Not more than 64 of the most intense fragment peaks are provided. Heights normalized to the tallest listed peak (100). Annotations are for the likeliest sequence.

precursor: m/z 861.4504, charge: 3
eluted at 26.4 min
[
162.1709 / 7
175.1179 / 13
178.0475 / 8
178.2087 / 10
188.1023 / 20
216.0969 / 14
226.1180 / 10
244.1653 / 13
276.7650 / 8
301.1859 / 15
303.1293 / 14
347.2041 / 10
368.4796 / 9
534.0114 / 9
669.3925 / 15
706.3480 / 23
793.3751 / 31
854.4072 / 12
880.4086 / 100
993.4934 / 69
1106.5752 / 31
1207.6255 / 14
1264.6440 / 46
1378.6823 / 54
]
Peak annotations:
mz,ion
175.1179,y1 +R
706.3480,y7
793.3751,y8 +S
880.4086,y9 +S
993.4934,y10 +I
1106.5752,y11 +L
1207.6255,y12 +T
1264.6440,y13 +G
1378.6823,y14 +N
216.0969,b2 +NT
188.1023,a2
303.1293,internal SNT
347.2041,internal FAK
Sequence: NTKSNTIVFAKNGTLISSGTGQTSR - 0.90
Mods: none
Formula: C108H184N34O39
Monoisotopic mass: 2581.3460 Da
Error: -6.4 ppm
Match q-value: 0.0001
Protein match: Bifunctional purine biosynthesis protein PurH (purH, A5FJX9)
Protein positions: 405-429
Protein's organism: Flavobacterium johnsoniae
Observed mass: 2581.329 Da

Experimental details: The biological source of the sample is Flavobacterium johnsoniae UW101. Protease for the digest: trypsin. The instrument used was Orbitrap Fusion Lumos.